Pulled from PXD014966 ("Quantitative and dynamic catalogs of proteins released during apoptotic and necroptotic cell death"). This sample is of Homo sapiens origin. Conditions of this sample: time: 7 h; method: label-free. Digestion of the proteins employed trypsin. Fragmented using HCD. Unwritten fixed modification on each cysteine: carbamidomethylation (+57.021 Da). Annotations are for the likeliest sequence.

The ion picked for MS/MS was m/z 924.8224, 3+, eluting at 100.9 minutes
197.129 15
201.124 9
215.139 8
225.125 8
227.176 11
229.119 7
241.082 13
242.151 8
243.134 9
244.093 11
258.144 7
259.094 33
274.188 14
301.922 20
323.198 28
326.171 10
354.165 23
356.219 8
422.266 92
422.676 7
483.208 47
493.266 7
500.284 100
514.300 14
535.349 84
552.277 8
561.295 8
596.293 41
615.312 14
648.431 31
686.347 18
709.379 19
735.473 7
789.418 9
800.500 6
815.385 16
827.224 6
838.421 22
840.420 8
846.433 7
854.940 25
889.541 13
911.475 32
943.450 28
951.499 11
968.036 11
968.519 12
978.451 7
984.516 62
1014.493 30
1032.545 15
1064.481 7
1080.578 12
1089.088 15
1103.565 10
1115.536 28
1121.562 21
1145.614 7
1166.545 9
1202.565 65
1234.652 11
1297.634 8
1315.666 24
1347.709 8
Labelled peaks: y(5)+ 514.30, y(10)+ 984.52, y(11)+ 1121.56, y(11)++ 561.30, y(12)+ 1234.65, y(15)++ 789.42, y(16)++ 854.94, y(17)++ 911.48, y(18)++ 968.04, y(19)++ 1032.55, y(20)++ 1089.09, y(21)++ 1145.61, b(2)+ 225.13, b(3)+ 354.17, b(4)+ 483.21, b(5)+ 596.29, b(6)+ 709.38, b(7)+ 838.42, b(8)+ 951.50, y(11)-H2O+ 1103.57, y(11)-H2O++ 552.28, y(16)-NH3++ 846.43, y(20)-NH3++ 1080.58, a(2)+ 197.13, a(3)+ 326.17, internal ELL 356.22
Leading candidate: [Gln->pyro-Glu]-QIEELLELLMTEILHPSSQAPNGVK
Est. probability: 99%
Alternative assignments: none
Modifications: cyclisation to pyroglutamate on the N-terminus; Molecular formula: C123H202N30O40S; Monoisotopic mass: 2771.4415 Da; Explained intensity: 37%; Cleavages seen: 13 of 24; Species: Homo sapiens; Observed mass: 2771.445 Da; Order not fixed by the main ion series: Q1-I2, T11-I13, P16-A20, P21-K25